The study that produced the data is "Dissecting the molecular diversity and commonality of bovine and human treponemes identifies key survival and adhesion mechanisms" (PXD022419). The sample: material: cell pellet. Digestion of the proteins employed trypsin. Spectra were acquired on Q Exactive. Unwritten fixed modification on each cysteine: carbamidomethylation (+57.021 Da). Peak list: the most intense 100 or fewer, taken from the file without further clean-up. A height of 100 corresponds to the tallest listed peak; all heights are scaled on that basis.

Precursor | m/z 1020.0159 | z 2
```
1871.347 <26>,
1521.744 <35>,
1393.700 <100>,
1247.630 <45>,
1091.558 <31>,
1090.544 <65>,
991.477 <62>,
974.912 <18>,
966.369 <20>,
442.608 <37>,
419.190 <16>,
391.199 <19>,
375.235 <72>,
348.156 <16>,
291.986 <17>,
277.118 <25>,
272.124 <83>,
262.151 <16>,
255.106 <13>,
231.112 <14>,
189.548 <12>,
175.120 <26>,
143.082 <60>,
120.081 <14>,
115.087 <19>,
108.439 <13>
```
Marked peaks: y14 1393.700, b3 272.124, y3 375.235, y11 1090.544, y10 991.477, b2 143.082, y15 1521.744, y1 175.120, internal EF 277.118, a2 115.087, a4 391.199, internal AEF 348.156, y2 262.151, b4 419.190, F immonium 120.081
Peptide: AAEFVQFGVVSTGAANDLSR - firm
Calculated monoisotopic mass: 2038.0120 Da | Error: +2.6 ppm | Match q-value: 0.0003